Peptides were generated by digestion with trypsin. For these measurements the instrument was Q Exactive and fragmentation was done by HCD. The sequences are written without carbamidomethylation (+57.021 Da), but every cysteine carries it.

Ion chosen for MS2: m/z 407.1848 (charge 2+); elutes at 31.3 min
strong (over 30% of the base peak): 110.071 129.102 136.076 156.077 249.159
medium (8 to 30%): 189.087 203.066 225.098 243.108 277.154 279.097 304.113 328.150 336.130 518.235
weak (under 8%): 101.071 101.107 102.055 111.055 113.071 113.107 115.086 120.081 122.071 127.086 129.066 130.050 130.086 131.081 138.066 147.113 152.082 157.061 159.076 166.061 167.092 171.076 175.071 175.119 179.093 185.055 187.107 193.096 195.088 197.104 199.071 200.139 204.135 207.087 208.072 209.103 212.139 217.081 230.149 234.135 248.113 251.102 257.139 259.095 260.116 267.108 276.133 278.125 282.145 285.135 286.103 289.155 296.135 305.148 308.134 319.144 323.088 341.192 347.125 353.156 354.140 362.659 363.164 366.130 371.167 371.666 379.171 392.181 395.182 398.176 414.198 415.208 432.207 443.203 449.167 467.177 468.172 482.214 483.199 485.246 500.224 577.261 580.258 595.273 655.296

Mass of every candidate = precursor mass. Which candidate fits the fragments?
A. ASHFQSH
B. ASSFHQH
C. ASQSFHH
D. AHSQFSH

Candidate A: ASHFQSH.

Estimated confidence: 99%
Ions assigned: 101.07 immonium Q, 110.07 immonium H, 120.08 immonium F, 131.08 a2, 138.07 y1-H2O, 156.08 y1, 159.08 b2, 225.10 y2-H2O, 243.11 y2, 278.13 b3-H2O, 296.14 b3, 319.14 y5-H2O^2, 328.15 y5^2, 353.16 y3-H2O, 354.14 y3-NH3, 362.66 y6-H2O^2, 363.16 int. FQS, 371.17 y3, 371.67 y6^2, 398.18 p-H2O^2, 415.21 a4, 443.20 b4, 500.22 y4-H2O, 518.24 y4, 655.30 y5